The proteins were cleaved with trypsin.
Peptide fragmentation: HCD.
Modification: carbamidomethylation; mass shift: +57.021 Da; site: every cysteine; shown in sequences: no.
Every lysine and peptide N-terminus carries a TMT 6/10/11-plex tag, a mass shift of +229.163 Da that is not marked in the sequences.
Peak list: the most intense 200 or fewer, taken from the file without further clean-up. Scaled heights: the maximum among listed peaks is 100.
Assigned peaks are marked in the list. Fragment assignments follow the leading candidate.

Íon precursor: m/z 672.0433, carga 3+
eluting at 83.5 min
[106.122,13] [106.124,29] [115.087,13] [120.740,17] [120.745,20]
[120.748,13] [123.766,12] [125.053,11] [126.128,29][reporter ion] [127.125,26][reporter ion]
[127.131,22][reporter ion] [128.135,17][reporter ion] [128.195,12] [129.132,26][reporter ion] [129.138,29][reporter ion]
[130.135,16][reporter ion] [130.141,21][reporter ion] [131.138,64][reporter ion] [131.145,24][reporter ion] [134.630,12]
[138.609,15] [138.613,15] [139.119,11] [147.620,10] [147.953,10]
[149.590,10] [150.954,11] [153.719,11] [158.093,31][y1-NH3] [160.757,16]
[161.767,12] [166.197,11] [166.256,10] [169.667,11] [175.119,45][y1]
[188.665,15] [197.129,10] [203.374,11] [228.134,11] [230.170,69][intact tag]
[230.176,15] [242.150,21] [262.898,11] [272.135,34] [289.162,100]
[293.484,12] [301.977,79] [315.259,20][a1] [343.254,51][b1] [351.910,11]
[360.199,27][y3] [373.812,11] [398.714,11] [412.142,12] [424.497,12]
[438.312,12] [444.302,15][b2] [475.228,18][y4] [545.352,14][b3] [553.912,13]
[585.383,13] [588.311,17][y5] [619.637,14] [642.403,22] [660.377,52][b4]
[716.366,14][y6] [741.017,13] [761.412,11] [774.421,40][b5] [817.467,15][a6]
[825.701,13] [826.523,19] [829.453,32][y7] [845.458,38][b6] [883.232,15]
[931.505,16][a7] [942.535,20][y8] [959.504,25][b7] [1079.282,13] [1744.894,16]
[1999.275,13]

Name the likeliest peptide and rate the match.
LTTDNANILLQIDNAR (confidence 0.98)

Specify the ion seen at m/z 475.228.
Assignment for m/z 475.228: y4, i.e. the last 4 residues (DNAR), charge 1+.

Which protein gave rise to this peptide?
Keratin, type I cytoskeletal 10 (KRT10, P13645, Homo sapiens), residues 213 to 228.